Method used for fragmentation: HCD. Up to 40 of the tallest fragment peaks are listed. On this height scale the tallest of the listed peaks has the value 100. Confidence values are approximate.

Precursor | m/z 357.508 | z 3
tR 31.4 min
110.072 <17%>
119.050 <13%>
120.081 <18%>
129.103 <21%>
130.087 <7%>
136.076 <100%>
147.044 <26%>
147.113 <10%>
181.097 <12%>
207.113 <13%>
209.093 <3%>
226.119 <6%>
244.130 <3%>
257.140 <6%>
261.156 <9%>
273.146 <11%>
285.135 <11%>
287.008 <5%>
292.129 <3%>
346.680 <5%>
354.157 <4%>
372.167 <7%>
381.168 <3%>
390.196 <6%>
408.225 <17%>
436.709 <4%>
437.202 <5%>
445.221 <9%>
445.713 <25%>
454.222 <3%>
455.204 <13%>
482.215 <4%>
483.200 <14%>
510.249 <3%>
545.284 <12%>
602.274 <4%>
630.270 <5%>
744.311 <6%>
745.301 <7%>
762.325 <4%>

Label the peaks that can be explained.
110.072 imm(H), 120.081 imm(F), 129.103 y1-H2O, 130.087 y1-NH3, 136.076 imm(Y), 147.113 y1, 244.130 y2-NH3, 257.140 internal FH-CO, 261.156 y2, 273.146 y4^2, 285.135 internal FH, 292.129 b2, 346.680 y5^2, 354.157 internal SFH-H2O, 372.167 internal SFH, 390.196 y6^2, 408.225 y3, 445.221 y7-H2O^2, 445.713 y7-NH3^2, 454.222 y7^2, 545.284 y4

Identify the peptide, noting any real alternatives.
YQSFHFNK, 0.99

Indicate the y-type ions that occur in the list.
y1, y2, y3, y4, y5, y6 and y7.

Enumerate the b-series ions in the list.
b2.

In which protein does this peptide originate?
Neuromedin-U receptor 2 (NMUR2, Q9GZQ4), residues 407 to 414.

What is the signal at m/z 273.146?
m/z: 273.146 | Ion: y4^2 | Description: the last 4 residues (HFNK), charge 2+